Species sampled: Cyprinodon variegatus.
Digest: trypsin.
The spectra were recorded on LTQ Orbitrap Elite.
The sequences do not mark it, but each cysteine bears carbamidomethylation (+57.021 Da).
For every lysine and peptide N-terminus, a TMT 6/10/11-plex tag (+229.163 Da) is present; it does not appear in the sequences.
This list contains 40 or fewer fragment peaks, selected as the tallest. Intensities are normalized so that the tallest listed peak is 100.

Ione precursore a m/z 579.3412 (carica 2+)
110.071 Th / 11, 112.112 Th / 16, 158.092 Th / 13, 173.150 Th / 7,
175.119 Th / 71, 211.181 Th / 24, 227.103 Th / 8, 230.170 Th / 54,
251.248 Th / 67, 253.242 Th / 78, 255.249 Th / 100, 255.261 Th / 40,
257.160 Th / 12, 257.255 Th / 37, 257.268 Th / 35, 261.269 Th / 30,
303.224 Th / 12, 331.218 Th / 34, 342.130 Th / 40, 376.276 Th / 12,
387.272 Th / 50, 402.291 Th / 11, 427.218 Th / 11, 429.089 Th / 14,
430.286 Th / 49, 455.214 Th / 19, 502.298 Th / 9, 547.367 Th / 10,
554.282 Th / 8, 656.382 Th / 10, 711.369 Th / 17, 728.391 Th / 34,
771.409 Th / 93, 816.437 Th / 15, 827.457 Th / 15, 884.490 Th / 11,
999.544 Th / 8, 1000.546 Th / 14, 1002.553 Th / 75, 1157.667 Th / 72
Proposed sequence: TVPEDLVR
Chance of being right: 0.99
Elemental formula: C48[13C]4H89N12[15N]O16
Monoisotopic mass: 1156.6655 Da
Backbone bonds with an ion: 6 of 7
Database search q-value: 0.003
Protein: Pre-mRNA-processing factor 19 (A0A3Q2CVW4)
Position in protein: 194-201
Assignments: 175.119 [y1], 387.272 [y3], 502.298 [y4], 728.391 [y6], 827.457 [y7], 331.218 [b1], 430.286 [b2], 656.382 [b4], 771.409 [b5], 884.490 [b6], 158.092 [y1-NH3], 257.160 [y2-NH3], 711.369 [y6-NH3], 303.224 [a1], 402.291 [a2], 1157.667 [p], 342.130 [int(PED)], 455.214 [int(PEDL)], 554.282 [int(PEDLV)], 230.170 [whole tag]